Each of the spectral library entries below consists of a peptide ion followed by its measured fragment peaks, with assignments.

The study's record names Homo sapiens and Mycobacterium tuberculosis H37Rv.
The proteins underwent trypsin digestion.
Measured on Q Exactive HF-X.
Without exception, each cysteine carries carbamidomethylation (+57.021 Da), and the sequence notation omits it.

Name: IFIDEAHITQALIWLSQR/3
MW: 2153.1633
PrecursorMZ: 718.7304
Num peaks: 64
101.0710 127 imm Q
110.0710 245 imm H
120.0810 881 imm F
129.1020 223
130.0860 62
136.0760 216
141.1020 58
143.1180 65
147.1130 72
157.1330 96 int AL-CO
159.0920 277 imm W
173.1290 70 int LS-CO
175.1190 215 y1
185.1290 121 int AL
185.1650 115
186.1240 288
199.1800 90
201.1230 81 int LS
214.1190 300
233.1650 740 a2
251.1500 91 int HI
261.1590 481 b2
272.1760 82 int IW-CO
300.1710 71 int IW
313.1870 180 int QAL
336.6760 79 y5-NH3^2+
338.1460 57 int EAH
373.1810 82 y3-NH3
390.2090 390 y3
453.1730 90 int DEAH
503.2930 465 y4
538.2620 105
566.2560 220
575.7980 71 b10-H2O^2+
584.8040 92 b10^2+
620.3220 64 b11^2+
650.3280 110
679.3380 151
689.3730 999 y5
733.4160 66
765.3560 122
802.4570 580 y6
826.4070 128 b7
866.3990 71
878.4410 233
890.4340 62
908.4450 86
915.5390 193 y7
939.4910 110 b8
947.5120 177 y16^2+
977.5060 197
979.4850 157
986.5780 184 y8
1021.0470 85 y17^2+
1092.5699 74
1114.6350 115 y9
1124.5760 331
1126.5520 114
1215.6830 450 y10
1223.6450 195
1239.6370 300 b11
1328.7670 232 y11
1352.7260 132 b12
1465.8130 96 b13
Estimated probability: 0.99